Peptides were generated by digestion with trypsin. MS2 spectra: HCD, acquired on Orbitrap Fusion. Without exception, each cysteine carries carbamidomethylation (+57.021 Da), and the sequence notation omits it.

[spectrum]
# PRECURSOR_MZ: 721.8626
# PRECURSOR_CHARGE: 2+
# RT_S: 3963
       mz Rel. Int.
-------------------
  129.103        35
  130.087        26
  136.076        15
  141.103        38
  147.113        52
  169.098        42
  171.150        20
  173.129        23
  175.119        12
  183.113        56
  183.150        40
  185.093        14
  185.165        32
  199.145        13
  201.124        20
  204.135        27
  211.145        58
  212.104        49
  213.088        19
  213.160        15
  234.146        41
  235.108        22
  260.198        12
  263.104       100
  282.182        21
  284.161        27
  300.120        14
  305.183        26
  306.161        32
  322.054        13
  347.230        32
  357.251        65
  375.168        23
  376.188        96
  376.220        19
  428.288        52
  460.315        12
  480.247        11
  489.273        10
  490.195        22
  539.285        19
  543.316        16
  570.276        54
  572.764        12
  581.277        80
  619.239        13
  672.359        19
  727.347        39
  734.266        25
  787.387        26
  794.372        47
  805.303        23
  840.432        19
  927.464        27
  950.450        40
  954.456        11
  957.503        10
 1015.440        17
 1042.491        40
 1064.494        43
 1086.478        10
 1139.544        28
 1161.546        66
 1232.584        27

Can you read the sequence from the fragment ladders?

The precursor ion at m/z 721.8626 carries charge 2+, so its neutral mass is 1441.711 Da.

y series read C-terminus first; origin at water plus a proton (19.018):
y1 147.113: +128.095 = K
y2 260.198: +113.085 = L/I
y3 357.251: +97.053 = P
y4 428.288: +71.037 = A
y5 543.316: +115.028 = D
y6 672.359: +129.043 = E
y7 787.387: +115.028 = D
y8 950.450: +163.063 = Y
y9 1064.494: +114.044 = N
y10 1161.546: +97.052 = P
y11 1232.584: +71.038 = A
Difference between MH+ and the last y ion: 210.13 = a gap that could be L/I + P

Starting from a proton (1.007), the b series reads from the N-terminus:
b2 211.145: +210.138 = a gap that could be L/I + P
b3 282.182: +71.037 = A
b? 1015.440: +733.258 = a stretch that the mass alone does not identify
b? 1086.478: +71.038 = A
Last b -> MH+ - H2O (whole peptide): 338.23 = a stretch that the mass alone does not identify

These singly charged ions give only part of the sequence: [210.138 Da]APNYDEDAPLK. L stands for leucine or isoleucine, which have the same mass.

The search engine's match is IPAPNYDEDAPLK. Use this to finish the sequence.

210.138 Da is IP, whose residues add up to 210.137.
Total: 1441.709 Da calculated, 1441.711 Da from the precursor.

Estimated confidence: 99%
Explained peaks: [(129.103, "y1-H2O"), (130.087, "y1-NH3"), (136.076, "immonium Y"), (147.113, "y1"), (183.150, "a2"), (211.145, "b2"), (260.198, "y2"), (282.182, "b3"), (357.251, "y3"), (375.168, "internal-PNY"), (428.288, "y4"), (490.195, "internal-PNYD"), (543.316, "y5"), (572.764, "y10-NH3^2"), (581.277, "y10^2"), (619.239, "internal-PNYDE"), (672.359, "y6"), (734.266, "internal-PNYDED"), (787.387, "y7"), (950.450, "y8"), (1015.440, "b9"), (1064.494, "y9"), (1086.478, "b10"), (1161.546, "y10"), (1232.584, "y11")]
Likely co-fragmented peptide: VTTPDSIGMYATGK/2 at m/z 720.86, with b2 201.124, y2 204.135, y3 305.183, y4 376.220, y5 539.285, y7 727.347, y8 840.432, y9 927.464, y10 1042.491, y11 1139.544